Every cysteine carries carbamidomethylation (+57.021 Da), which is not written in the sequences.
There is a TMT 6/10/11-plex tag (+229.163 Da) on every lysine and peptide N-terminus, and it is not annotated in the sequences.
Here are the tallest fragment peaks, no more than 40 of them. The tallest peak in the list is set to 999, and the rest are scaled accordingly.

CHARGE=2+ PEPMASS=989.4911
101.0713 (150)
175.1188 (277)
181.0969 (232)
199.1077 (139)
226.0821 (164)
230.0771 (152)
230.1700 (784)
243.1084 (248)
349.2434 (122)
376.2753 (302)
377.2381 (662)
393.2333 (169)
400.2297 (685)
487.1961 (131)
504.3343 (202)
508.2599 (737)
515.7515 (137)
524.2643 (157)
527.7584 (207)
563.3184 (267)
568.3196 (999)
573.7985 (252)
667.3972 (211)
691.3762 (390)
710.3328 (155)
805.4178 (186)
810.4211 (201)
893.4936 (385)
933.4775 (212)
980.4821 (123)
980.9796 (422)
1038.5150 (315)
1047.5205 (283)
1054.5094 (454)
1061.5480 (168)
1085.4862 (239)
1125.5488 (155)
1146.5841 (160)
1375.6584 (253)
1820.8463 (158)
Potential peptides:
1. YDW(ox)FNNPEYQK	more likely than not
Observed mass: 1976.968 Da
Fragment assignments: 101.0713 [Imm-Q] | 230.1700 [tag ion] | 376.2753 [y(1)] | 393.2333 [b(1)] | 504.3343 [y(2)] | 508.2599 [b(2)] | 667.3972 [y(3)] | 710.3328 [b(3)] | 893.4936 [y(5)] | 980.4821 [parent-H2O(2+)] | 980.9796 [parent-NH3(2+)] | 1085.4862 [b(6)]

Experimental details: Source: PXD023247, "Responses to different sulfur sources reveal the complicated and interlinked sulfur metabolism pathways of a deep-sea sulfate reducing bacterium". The sample was sourced from Oceanidesulfovibrio marinus. Sample conditions: run type: fraction series; strain: CS1; material: cells. Proteolysis was carried out with trypsin. Fragmentation by HCD; spectra measured on Q Exactive Plus.